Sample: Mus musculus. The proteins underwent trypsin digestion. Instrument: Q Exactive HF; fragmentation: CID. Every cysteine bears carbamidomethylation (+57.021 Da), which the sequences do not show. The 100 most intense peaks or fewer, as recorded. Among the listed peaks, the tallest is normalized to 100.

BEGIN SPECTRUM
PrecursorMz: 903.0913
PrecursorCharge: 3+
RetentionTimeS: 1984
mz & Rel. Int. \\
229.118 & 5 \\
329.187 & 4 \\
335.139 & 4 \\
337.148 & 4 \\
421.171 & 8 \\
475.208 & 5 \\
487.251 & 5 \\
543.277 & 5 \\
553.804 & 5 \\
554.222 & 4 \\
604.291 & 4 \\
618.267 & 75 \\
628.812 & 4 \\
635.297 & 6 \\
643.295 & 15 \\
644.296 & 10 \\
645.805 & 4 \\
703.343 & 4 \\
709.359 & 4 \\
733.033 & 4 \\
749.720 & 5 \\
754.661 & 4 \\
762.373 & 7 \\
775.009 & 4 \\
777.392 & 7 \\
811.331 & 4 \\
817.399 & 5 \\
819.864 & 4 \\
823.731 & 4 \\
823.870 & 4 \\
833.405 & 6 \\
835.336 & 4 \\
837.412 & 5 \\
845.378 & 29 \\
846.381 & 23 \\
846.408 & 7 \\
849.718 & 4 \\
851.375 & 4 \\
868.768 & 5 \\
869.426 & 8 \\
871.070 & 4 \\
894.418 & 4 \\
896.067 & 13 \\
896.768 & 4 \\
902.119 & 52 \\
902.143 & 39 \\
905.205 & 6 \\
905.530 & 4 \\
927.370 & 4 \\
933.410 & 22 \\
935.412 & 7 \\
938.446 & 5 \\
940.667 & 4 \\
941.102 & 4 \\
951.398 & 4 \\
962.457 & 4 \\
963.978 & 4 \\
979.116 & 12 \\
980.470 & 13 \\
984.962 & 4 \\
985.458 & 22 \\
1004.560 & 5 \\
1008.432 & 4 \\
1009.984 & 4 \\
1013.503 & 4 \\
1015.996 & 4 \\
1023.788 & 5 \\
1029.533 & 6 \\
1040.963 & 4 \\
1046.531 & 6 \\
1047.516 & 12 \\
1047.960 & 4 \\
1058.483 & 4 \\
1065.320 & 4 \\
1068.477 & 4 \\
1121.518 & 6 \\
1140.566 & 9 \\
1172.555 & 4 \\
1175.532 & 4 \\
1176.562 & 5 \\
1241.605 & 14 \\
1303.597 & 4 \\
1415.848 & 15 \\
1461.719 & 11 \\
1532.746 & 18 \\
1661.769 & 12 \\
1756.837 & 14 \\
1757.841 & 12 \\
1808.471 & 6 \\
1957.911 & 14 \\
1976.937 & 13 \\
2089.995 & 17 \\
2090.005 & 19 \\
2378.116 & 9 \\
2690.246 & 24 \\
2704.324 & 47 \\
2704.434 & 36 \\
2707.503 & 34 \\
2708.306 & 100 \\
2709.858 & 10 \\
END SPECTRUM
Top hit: ALGYHTQELEVYQELSDLPGECR
Probability: 90%
Modified residues: only the fixed ones | Elemental formula: C117H179N31O41S | Calculated mass: 2706.2595 Da | Matched intensity: 22% | Bond coverage: 8 of 22 | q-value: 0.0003 | Protein: Tetratricopeptide repeat protein 28 (Ttc28, Q80XJ3) | Organism: Mus musculus | Neutral mass: 2706.252 Da | Stretches of unproven order: A1-L9, E10-V11, S16-D17, P19-R23
Peak annotations: y5 = 618.267, y8 = 933.410, b18 = 2090.005, b13 = 1532.746, y11-18^2 = 643.295, b15-18 = 1756.837, b11 = 1241.605, b17 = 1976.937, b15-18 iso1 = 1757.841, b14 = 1661.769, internal-YQE = 421.171, y10 = 1175.532, b9 = 1013.503, y11 = 1303.597